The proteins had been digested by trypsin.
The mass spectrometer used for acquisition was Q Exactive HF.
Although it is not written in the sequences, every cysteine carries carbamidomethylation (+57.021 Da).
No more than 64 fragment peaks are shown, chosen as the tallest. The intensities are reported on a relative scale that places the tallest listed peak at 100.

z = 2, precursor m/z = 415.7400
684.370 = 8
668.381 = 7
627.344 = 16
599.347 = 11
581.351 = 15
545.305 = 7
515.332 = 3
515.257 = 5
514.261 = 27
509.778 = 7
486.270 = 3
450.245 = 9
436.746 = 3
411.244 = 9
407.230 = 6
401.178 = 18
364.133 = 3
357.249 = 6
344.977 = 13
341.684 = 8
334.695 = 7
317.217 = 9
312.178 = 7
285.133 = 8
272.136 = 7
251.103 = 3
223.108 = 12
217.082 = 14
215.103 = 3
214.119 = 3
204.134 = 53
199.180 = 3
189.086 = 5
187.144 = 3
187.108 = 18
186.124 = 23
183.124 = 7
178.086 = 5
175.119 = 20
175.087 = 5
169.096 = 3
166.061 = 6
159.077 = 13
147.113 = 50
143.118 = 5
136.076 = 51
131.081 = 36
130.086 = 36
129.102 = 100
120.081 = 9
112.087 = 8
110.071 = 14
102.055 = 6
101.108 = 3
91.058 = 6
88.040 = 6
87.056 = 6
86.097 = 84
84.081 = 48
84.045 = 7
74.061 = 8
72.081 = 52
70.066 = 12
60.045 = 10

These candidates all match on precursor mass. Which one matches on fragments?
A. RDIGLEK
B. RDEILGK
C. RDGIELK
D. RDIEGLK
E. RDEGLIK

Answer: B

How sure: secure
What each peak is: immonium E-H2O 84.045 | immonium K-NH3 84.081 | immonium L/I 86.097 | immonium D 88.040 | immonium K 101.108 | immonium E 102.055 | immonium R-NH3 112.087 | y1-H2O 129.102 | y1-NH3 130.086 | y1 147.113 | y2-H2O 186.124 | y2-NH3 187.108 | y2 204.134 | b2 272.136 | y3 317.217 | b3 401.178 | precursor-NH3(2+) 407.230 | a4 486.270 | b4 514.261 | a5 599.347 | b5 627.344 | b6 684.370